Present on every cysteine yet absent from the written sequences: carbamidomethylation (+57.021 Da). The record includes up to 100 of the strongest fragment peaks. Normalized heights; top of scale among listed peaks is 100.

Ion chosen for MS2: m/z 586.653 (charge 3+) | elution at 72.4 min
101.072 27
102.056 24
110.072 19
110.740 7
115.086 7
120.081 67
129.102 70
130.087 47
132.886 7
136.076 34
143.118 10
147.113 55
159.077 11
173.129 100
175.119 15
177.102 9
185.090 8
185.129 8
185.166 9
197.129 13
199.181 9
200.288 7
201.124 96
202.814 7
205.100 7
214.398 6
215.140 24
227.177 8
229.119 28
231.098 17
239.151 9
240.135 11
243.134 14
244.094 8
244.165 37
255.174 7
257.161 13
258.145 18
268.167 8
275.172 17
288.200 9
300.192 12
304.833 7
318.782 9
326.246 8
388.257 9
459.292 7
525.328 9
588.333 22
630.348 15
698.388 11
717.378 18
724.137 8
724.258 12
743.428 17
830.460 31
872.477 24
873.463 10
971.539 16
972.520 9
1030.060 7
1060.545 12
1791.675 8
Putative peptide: DARNKLTELEEALQK
Est. probability: 99%
PTMs: none | Theoretical neutral mass: 1756.9319 Da | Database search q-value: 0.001 | Taxon: Mus musculus | Stretches of unproven order: D1-L6, T7-E8
Identified fragments: 129.102 y1-H2O, 147.113 y1, 130.087 y1-NH3, 830.460 y7, 101.072 Imm-Q, 102.056 Imm-E, 588.333 y5, 258.145 y2-NH3, 717.378 y6, 275.172 y2, 257.161 y2-H2O, 1060.545 y9, 698.388 b6, 159.077 a2, 388.257 y3, 459.292 y4
Probably co-isolated: SLVEIADTVPK, charge 2, m/z 586.34; its peaks: 201.124 b2, 244.165 y2, 300.192 b3, 630.348 y6, 743.428 y7, 872.477 y8, 971.539 y9

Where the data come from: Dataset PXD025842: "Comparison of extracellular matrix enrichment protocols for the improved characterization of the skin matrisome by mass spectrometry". organism=Mus musculus. Skin fractionated by sequential buffers; 10 µg soluble protein or 5 mg pellet reduced, alkylated, PNGase-F deglycosylated, Lys-C/trypsin digested, C18 desalted; LC-MS/MS on Q Exactive HF. Sample conditions: material: back skin; extract: enzymatic decellularization (phospholipase A2). Digestion of the proteins employed trypsin. Instrument of acquisition: Q Exactive HF.